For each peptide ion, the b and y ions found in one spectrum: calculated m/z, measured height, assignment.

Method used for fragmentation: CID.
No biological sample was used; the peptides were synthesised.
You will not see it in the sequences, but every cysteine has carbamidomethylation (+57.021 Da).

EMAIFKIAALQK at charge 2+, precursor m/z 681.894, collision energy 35
918.5771 = 10000 y8
771.5087 = 4592 y7
643.4138 = 4460 y6
551.8528 = 4263 y10++
530.3297 = 3020 y5
617.3730 = 3003 y11++
459.2926 = 2764 y4
1031.6611 = 1823 y9
332.1275 = 1793 b3
904.4961 = 1477 b8
1102.6982 = 1455 y10
516.3342 = 1290 y9++
1088.6173 = 1260 b10
833.4590 = 1223 b7
1216.6758 = 983 b11
975.5332 = 842 b9
388.2554 = 798 y3
261.0904 = 687 b2
445.2115 = 685 b4
417.2331 = 591 b7++
275.1714 = 544 y2
592.2800 = 469 b5
720.3749 = 260 b6
386.2580 = 150 y7++
544.8123 = 80 b10++
488.2702 = 43 b9++
322.2105 = 17 y6++
1233.7388 = 14 y11

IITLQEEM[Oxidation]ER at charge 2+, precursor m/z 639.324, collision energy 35
1051.4724 = 10000 y8
837.3407 = 8872 y6
709.2821 = 6499 y5
950.4247 = 3376 y7
580.2396 = 2808 y4
569.3657 = 1495 b5
451.1969 = 1426 y3
698.4083 = 972 b6
441.3072 = 806 b4
1103.5289 = 555 b9
827.4509 = 526 b7
974.4863 = 419 b8
1164.5565 = 165 y9

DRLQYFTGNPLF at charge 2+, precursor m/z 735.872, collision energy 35
653.3329 = 10000 b11++
1095.5217 = 5469 b9
596.7909 = 4192 b10++
376.2231 = 3062 y3
823.4097 = 2224 b6
648.3351 = 1906 y6
676.3413 = 1759 b5
924.4574 = 1678 b7
795.4036 = 1500 y7
513.2780 = 1357 b4
958.4669 = 1048 y8
548.2645 = 919 b9++
547.2875 = 623 y5
981.4789 = 469 b8
1086.5255 = 338 y9
490.2660 = 304 y4
1199.6095 = 279 y10
412.2085 = 197 b6++
385.2194 = 186 b3
678.3589 = 182 y11++
279.1703 = 149 y2
272.1353 = 122 b2
491.2431 = 116 b8++
1305.6586 = 112 b11
462.7323 = 33 b7++
1192.5746 = 22 b10

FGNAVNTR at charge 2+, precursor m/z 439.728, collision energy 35
390.1772 = 10000 b4
390.2096 = 10000 y3
489.2456 = 10000 b5
489.2780 = 10000 y4
560.3151 = 3628 y5
674.3580 = 3604 y6
319.1401 = 2163 b3
205.0972 = 1715 b2
731.3795 = 1611 y7
337.6826 = 1556 y6++
276.1666 = 950 y2
175.1190 = 298 y1
603.2885 = 208 b6
704.3362 = 160 b7
366.1934 = 93 y7++
245.1426 = 28 y4++
280.6612 = 19 y5++

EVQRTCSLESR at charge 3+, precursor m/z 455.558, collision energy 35
591.3097 = 10000 y5
504.7482 = 9121 y8++
391.1936 = 6523 y3
307.6665 = 4229 b5++
568.7775 = 3267 y9++
296.1585 = 2249 y5++
262.1510 = 1802 y2
252.6425 = 1152 y4++
751.3403 = 993 y6
426.6976 = 779 y7++
431.1978 = 573 b7++
387.6818 = 364 b6++
487.7398 = 277 b8++
229.1183 = 253 b2
552.2611 = 232 b9++
357.1768 = 221 b3
852.3880 = 212 y7
175.1190 = 192 y1
196.1004 = 123 y3++
614.3256 = 106 b5
595.7772 = 103 b10++
774.3563 = 29 b6
861.3883 = 23 b7
257.1426 = 15 b4++

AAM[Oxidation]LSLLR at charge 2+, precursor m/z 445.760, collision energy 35
374.7229 = 10000 y6++
601.4032 = 7539 y5
488.3191 = 6899 y4
290.1169 = 3096 b3
748.4386 = 2559 y6
401.2871 = 2433 y3
410.2415 = 2018 y7++
403.2010 = 1938 b4
288.2030 = 1637 y2
490.2330 = 1123 b5
175.1190 = 833 y1
716.4011 = 768 b7
603.3171 = 539 b6
143.0815 = 349 b2
819.4757 = 49 y7
301.2052 = 40 y5++

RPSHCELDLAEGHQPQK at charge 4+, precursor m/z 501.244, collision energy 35
554.7639 = 10000 b9++
478.2521 = 9038 b4
590.2824 = 7646 b10++
618.3226 = 7622 y11++
544.2512 = 7368 b14+++
384.1663 = 6704 b6++
347.6852 = 5972 y6++
372.2242 = 5518 y3
682.8439 = 5034 y12++
683.3145 = 5034 b12++
440.7083 = 5020 b7++
561.7805 = 4836 y10++
762.8592 = 4800 y13++
654.8037 = 4258 b11++
619.2883 = 4163 b16+++
319.6450 = 3359 b5++
815.8732 = 2778 b14++
694.3631 = 2678 y6
447.7250 = 2336 y8++
637.3416 = 2103 y5
370.1783 = 1873 b9+++
239.6297 = 1858 b4++
254.1611 = 1791 b2
583.6055 = 1558 y15+++
823.4057 = 1539 y7
638.2827 = 1346 b5
751.8439 = 1295 b13++
412.2065 = 1293 y7++
412.5508 = 1293 y11+++
576.6021 = 1271 b15+++
319.1745 = 1164 y5++
341.1932 = 989 b3
767.3253 = 811 b6
995.4363 = 751 b8
864.3995 = 649 b15++
894.4428 = 574 y8
615.9565 = 486 y16+++
880.4094 = 378 b7
1108.5204 = 323 b9
275.1401 = 307 y7+++
275.1714 = 307 y2
455.5650 = 304 y12+++
504.2671 = 301 y9++
147.1128 = 264 y1
171.1002 = 211 b3++
831.3887 = 183 y14++
1007.5269 = 147 y9
336.5138 = 132 y9+++
213.1187 = 120 y5+++
213.4324 = 120 b5+++
1179.5575 = 114 b10
256.4466 = 100 b6+++
298.8191 = 75 y8+++
501.5650 = 71 b13+++
250.6450 = 58 y4++
332.4836 = 50 b8+++
294.1413 = 46 b7+++
1122.5538 = 42 y10
160.0889 = 40 b4+++
874.9047 = 30 y15++
232.1259 = 29 y6+++
1235.6378 = 28 y11
1308.6001 = 28 b11
1365.6216 = 19 b12
500.2827 = 13 y4
1502.6805 = 13 b13
1364.6804 = 13 y12
923.4310 = 12 y16++

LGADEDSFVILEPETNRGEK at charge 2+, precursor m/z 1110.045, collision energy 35
930.4639 = 10000 y8
1172.5906 = 4077 y10
1285.6747 = 3848 y11
1059.5065 = 3757 y9
931.9601 = 3521 y16++
1384.7430 = 1708 y12
1047.4993 = 1317 b10
1618.8435 = 1313 y14
1289.6260 = 1165 b12
934.4153 = 1066 b9
809.9254 = 989 y14++
704.3686 = 839 y6
1531.8115 = 709 y13
601.2464 = 688 b6
1160.5834 = 482 b11
1036.9922 = 471 b19++
835.3469 = 451 b8
867.4388 = 445 y15++
989.4736 = 394 y17++
1886.9131 = 257 b17
1024.9922 = 232 y18++
972.4709 = 219 b18++
833.4112 = 202 y7
688.2784 = 168 b7
1515.7213 = 168 b14
1733.8705 = 146 y15
1943.9346 = 121 b18
357.1768 = 119 b4
586.7990 = 115 y10++
766.4094 = 111 y13++
489.2780 = 94 y4
486.2195 = 78 b5
643.3409 = 64 y11++
1386.6787 = 60 b13
603.3209 = 57 y5

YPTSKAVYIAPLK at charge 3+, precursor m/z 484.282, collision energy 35
644.3872 = 10000 y12++
595.8608 = 9961 y11++
596.3240 = 9961 b11++
704.4341 = 2078 y6
428.2867 = 1995 y4
541.3708 = 1811 y5
261.1234 = 1455 b2
455.7371 = 1056 b8++
357.2496 = 980 y3
374.2054 = 741 b7++
545.3370 = 573 y10++
577.2980 = 541 b5
747.4036 = 536 b7
352.7207 = 509 y6++
501.8210 = 332 y9++
512.2791 = 331 b9++
147.1128 = 282 y1
874.5397 = 274 y8
803.5026 = 267 y7
648.3351 = 255 b6
910.4669 = 251 b8
547.7977 = 245 b10++
652.8661 = 227 b12++
271.1891 = 212 y5++
402.2549 = 153 y7++
437.7735 = 144 y8++
449.2031 = 113 b4
1094.5880 = 87 b10
362.1711 = 81 b3
324.6712 = 73 b6++
1023.5510 = 64 b9
260.1969 = 53 y2
214.6470 = 47 y4++
289.1526 = 33 b5++
179.1284 = 30 y3++
1002.6346 = 22 y9
1089.6666 = 19 y10
1191.6409 = 13 b11
1190.7144 = 2 y11

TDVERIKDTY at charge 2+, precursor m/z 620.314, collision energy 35
512.2771 = 10000 y8++
842.4730 = 6079 b7
957.5000 = 3530 b8
529.7775 = 3472 b9++
714.3781 = 2037 b6
283.1288 = 1720 y2
601.2940 = 1438 b5
526.2507 = 1293 y4
924.4785 = 1256 y7
795.4359 = 1215 y6
217.0819 = 1130 b2
421.7402 = 1097 b7++
1023.5469 = 836 y8
569.7906 = 804 y9++
398.1558 = 605 y3
398.2216 = 605 y6++
639.3348 = 529 y5
316.1503 = 363 b3
445.1929 = 282 b4
182.0812 = 248 y1
462.7429 = 132 y7++
1058.5476 = 121 b9
1138.5739 = 82 y9
357.6927 = 58 b6++
301.1506 = 27 b5++
320.1711 = 8 y5++

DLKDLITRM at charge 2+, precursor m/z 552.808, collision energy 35
495.2943 = 10000 y8++
748.4022 = 7480 y6
438.7522 = 7280 y7++
520.2912 = 4387 y4
478.2822 = 3652 b8++
633.3752 = 2791 y5
407.2071 = 1899 y3
472.2402 = 1660 b4
876.4971 = 896 y7
585.3243 = 806 b5
698.4083 = 688 b6
357.2133 = 562 b3
306.1594 = 394 y2
229.1183 = 231 b2
955.5571 = 171 b8
799.4560 = 160 b7
400.2316 = 33 b7++
293.1658 = 28 b5++
317.1913 = 11 y5++

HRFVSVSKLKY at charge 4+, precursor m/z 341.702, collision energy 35
394.9084 = 10000 b10+++
407.2219 = 2354 b7++
423.2602 = 1981 y3
314.1717 = 1782 b5++
314.5154 = 1782 b8+++
363.7059 = 1416 b6++
182.0812 = 1083 y1
471.2694 = 1006 b8++
212.1337 = 925 y3++
310.1761 = 921 y2
270.6557 = 906 b4++
527.8115 = 826 b9++
308.5235 = 658 y8+++
147.5873 = 559 b2++
627.3362 = 543 b5
409.5800 = 521 y10+++
540.3041 = 504 b4
294.1673 = 500 b2
352.2101 = 446 b9+++
209.7836 = 323 b5+++
462.2816 = 316 y8++
221.1215 = 311 b3++
319.6972 = 298 y5++
551.3552 = 295 y4
412.7475 = 288 y7++
726.4045 = 287 b6
638.3872 = 231 y5
276.1812 = 176 y4++
535.8159 = 144 y9++
441.2357 = 127 b3
213.4673 = 73 y5+++
369.2314 = 62 y6++
271.8170 = 56 b7+++
813.4366 = 46 b7
275.5007 = 36 y7+++
184.4566 = 17 y4+++
246.4901 = 13 y6+++
824.4876 = 8 y7
737.4556 = 6 y6
941.5316 = 2 b8